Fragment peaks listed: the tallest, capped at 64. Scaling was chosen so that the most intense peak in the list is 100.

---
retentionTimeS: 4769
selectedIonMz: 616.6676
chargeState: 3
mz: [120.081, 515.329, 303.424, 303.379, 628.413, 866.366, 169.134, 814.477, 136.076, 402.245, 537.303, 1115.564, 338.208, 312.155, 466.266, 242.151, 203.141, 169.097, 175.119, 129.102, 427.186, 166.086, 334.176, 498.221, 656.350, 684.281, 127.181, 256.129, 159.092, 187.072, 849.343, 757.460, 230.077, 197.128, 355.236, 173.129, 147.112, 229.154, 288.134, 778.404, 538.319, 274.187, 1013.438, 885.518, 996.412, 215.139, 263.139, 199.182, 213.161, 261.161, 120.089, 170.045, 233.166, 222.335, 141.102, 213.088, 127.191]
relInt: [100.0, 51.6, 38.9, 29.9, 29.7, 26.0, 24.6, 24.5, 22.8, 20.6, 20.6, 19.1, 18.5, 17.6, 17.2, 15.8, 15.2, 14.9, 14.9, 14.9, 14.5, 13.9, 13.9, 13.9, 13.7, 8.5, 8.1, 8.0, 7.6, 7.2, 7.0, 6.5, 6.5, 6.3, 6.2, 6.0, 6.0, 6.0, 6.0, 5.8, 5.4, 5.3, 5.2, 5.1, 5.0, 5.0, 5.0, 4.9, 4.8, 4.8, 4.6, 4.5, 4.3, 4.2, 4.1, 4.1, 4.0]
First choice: [-17.0265]-QLLQAPVDDAGEILQVR - near certain
Modified residues: cyclisation to pyroglutamate on the N-terminus
Elemental formula: C81H134N22O27
Calculated mass: 1846.9789 Da
Precursor mass error: +1.1 ppm
Cleavages seen: 12 of 16
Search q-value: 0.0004
From protein: Protein transport protein Sec23A (SEC23A, A0A2B4R4F0)
Position in protein: 962-978
Protein's organism: Stylophora pistillata
Measured neutral mass: 1846.981 Da
Stretches of unproven order: Q1-L3, P6-V7
What each peak is: 175.119 [y1], 197.128 [a2], 274.187 [y2], 312.155 [int(PVD)], 338.208 [b3], 355.236 [int(LLQ)], 402.245 [y3], 427.186 [int(PVDD)], 466.266 [b4], 498.221 [int(PVDDA)], 515.329 [y4], 537.303 [b5], 628.413 [y5], 656.350 [y12^2+], 757.460 [y6], 814.477 [y7], 885.518 [y8], 1115.564 [y10]

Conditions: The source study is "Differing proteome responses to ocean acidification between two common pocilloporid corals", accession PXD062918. Sample from Stylophora pistillata. Sample details: material: whole body tissue; treatment: seawater pCO2 ~480 ppm (control); time: 62 days; medium: seawater at 28 C; method: Q Exactive HF, label-free. Digest: trypsin. Dissociation method: HCD.